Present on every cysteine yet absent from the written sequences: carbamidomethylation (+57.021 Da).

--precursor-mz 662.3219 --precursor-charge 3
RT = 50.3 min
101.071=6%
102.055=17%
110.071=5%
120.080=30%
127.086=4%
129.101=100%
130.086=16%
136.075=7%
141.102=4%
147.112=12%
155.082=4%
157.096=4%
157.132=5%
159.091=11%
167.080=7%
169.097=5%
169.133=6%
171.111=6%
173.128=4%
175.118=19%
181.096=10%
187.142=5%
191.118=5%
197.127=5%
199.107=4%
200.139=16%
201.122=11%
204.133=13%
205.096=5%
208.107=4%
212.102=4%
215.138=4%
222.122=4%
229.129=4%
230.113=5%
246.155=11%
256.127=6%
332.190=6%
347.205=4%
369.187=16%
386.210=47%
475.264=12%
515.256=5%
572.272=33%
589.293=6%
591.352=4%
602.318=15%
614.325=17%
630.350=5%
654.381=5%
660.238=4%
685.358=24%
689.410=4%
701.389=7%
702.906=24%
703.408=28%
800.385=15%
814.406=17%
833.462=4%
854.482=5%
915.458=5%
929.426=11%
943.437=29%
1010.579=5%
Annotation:
- 102.055: E immonium
- 175.118: y1
- 212.102: internal-PGG
- 369.187: b4-NH3
- 386.210: b4
- 515.256: y5
- 572.272: y6
- 614.325: b6
- 685.358: b7
- 800.385: y8
- 814.406: b8
- 929.426: y9
- 943.437: b9
Match: TRAGLDAEELEDLGEPGGR (confidence 99%)
Mods: none
Chemical formula: C81H133N25O33
Calculated mass: 1983.9498 Da
Bond coverage: 10 of 18
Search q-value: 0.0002
Protein: RNA helicase (SCO5166, Q9FBJ2)
Protein positions: 382-400
Taxon: Streptomyces coelicolor
Order taken from the database: T1-G4, L5-D6, D12-L13, E15-G18

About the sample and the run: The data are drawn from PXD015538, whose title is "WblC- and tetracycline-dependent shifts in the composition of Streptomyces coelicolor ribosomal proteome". Taxonomy: Streptomyces coelicolor A3(2). The sample: strain: A3(2); material: 70S ribosome fraction; genotype: wild type; treatment: untreated. Digestion: trypsin. The spectra come from Q Exactive, and fragmentation was by HCD.